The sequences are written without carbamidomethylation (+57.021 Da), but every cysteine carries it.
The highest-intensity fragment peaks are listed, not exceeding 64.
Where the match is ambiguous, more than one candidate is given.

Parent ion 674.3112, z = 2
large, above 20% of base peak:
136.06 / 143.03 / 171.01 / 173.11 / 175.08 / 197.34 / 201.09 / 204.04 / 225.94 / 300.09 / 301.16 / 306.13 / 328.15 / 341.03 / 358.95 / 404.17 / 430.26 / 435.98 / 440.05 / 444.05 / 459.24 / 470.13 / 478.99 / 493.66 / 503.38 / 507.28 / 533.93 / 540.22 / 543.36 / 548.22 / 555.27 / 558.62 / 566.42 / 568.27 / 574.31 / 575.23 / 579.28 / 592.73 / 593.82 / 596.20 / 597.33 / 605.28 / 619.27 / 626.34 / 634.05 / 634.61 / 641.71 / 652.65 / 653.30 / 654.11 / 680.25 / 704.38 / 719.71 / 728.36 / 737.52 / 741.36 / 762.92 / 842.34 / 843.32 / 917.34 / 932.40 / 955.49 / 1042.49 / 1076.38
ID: M(ox)SASLMDGLNHR, 90%
Modifications: oxidation on M1 | Monoisotopic mass: 1346.6071 Da | Mass error: +0.6 ppm | Explained intensity: 12% | Backbone bonds with an ion: 5 of 11 | Protein: Asparaginase (Tery_0258, Q119T2) | Position in protein: 78-89 | Neutral mass: 1346.608 Da
Ions assigned:
m/z 175.08: y1
m/z 596.20: y5
m/z 842.34: y7
m/z 955.49: y8
m/z 1042.49: y9
m/z 306.13: b3
m/z 597.33: y5+i

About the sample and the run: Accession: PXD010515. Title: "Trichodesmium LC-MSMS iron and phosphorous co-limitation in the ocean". The sample analysed here came from Trichodesmium erythraeum IMS101. Sample conditions: strain: IMS101. Protease for the digest: trypsin. Instrument = Orbitrap Fusion. MS2 resolution: low (0.5 m/z tolerance).